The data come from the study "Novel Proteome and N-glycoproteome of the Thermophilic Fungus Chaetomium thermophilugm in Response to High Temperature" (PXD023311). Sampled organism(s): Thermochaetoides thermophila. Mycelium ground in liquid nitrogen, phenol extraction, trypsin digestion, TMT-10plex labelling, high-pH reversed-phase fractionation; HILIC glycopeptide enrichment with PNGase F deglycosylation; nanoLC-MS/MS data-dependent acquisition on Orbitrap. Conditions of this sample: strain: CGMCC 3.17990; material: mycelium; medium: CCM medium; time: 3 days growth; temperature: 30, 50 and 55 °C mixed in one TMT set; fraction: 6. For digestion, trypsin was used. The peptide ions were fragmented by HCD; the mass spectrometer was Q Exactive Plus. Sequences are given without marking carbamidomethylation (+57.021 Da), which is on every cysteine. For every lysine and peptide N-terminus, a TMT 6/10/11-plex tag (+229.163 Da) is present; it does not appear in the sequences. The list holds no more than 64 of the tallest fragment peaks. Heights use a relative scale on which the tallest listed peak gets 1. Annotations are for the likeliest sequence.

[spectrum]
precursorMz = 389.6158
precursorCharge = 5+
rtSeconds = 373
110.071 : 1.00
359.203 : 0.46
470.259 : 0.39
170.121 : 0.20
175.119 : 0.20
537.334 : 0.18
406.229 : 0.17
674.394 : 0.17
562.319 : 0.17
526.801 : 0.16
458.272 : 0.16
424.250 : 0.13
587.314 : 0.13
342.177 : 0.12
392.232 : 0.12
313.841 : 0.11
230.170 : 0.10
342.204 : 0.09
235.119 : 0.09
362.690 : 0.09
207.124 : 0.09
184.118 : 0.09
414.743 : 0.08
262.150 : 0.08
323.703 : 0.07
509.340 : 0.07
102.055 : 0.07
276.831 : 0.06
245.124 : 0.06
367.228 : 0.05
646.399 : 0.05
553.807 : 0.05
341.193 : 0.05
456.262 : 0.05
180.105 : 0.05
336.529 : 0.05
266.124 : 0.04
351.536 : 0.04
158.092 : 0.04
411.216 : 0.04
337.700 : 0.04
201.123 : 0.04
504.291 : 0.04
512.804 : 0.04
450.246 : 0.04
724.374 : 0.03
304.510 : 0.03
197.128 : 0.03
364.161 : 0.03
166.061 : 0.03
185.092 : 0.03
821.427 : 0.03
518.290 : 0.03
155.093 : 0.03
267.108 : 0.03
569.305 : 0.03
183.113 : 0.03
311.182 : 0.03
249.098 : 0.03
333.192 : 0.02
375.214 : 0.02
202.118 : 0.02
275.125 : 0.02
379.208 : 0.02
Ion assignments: 175.119 [y1], 262.150 [y2], 359.203 [y3], 180.105 [y3++], 458.272 [y4], 587.314 [y5], 724.374 [y6], 362.690 [y6++], 821.427 [y7], 411.216 [y7++], 367.228 [b1], 184.118 [b1++], 424.250 [b2], 537.334 [b3], 674.394 [b4], 337.700 [b4++], 406.229 [b5++], 470.259 [b6++], 313.841 [b6+++], 526.801 [b7++], 351.536 [b7+++], 562.319 [b8++], 375.214 [b8+++], 158.092 [y1-NH3], 245.124 [y2-NH3], 341.193 [y3-H2O], 342.177 [y3-NH3], 569.305 [y5-H2O], 518.290 [b7-NH3++], 553.807 [b8-NH3++], 509.340 [a3], 646.399 [a4], 185.092 [internal PS], 197.128 [internal VP], 207.124 [internal PH-CO], 235.119 [internal PH], 249.098 [internal HE-H2O], 266.124 [internal HQ], 267.108 [internal HE], 275.125 [internal HH], 364.161 [internal PHE], 379.208 [internal HQL], 450.246 [internal HQLA], 102.055 [Imm-E], 110.071 [Imm-H], 230.170 [tag ion]
Possible identities:
* HGLHHQLAPHEVPSR (99%)
Chemical formula: C83[13C]4H135N28[15N]O22; Monoisotopic mass: 1943.0441 Da; Precursor error: -0.8 ppm; Share of listed intensity explained: 83%; Bonds covered: 14 of 14; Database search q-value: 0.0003; Measured neutral mass: 1943.043 Da; Order not fixed by the main ion series: none